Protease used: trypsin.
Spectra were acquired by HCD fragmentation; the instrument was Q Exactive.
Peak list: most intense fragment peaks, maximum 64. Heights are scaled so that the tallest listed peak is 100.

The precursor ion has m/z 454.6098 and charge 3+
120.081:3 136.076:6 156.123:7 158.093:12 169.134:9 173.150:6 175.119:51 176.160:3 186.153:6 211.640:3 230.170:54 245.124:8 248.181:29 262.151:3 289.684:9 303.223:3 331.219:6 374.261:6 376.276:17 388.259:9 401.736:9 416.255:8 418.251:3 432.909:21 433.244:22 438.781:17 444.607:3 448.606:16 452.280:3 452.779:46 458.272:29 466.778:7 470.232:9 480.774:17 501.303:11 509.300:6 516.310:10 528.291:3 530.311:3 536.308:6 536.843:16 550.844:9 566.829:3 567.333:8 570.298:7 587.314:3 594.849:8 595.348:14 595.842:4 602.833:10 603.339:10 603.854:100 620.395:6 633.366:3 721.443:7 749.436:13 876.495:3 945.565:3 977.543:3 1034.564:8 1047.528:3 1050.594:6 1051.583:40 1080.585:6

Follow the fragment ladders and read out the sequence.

The precursor m/z of 454.6098 at charge 3+ translates to a neutral mass of 1360.808 Da.

y ladder as read from the C-terminus, with water plus a proton (19.018) as the base:
y1 175.119: +156.101 = R
y2 262.151: +87.032 = S
y4 458.272: +196.121 = a gap that fits P + V (order open)
y5 587.314: +129.042 = E
The whole peptide (MH+) lies 774.50 above the last y ion, matching a gap of unknown composition

b series read N-terminus first; origin at a proton (1.007):
b1 331.219: +330.212 = T with the terminal +229.16
b2 418.251: +87.032 = S

Joining the ladders at b 418.251 and y 587.314: 357.26 = K(+229.16)

So far the sequence reads [TMT6plex]-TSK[TMT6plex]E[196.121]SR, with masses in place of the unread parts.

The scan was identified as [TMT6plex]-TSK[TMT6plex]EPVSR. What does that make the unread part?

Gap 196.121 -> PV (196.121)
Its calculated mass is 1360.808 Da, and the precursor gives 1360.808.

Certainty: confident, 99%
Ions assigned: 158.093 = y1-NH3 | 175.119 = y1 | 230.170 = tag ion | 245.124 = y2-NH3 | 262.151 = y2 | 303.223 = a1 | 331.219 = b1 | 388.259 = b3++ | 418.251 = b2 | 448.606 = precursor-H2O+++ | 452.779 = b4++ | 458.272 = y4 | 501.303 = b5++ | 516.310 = y7++ | 550.844 = b6++ | 587.314 = y5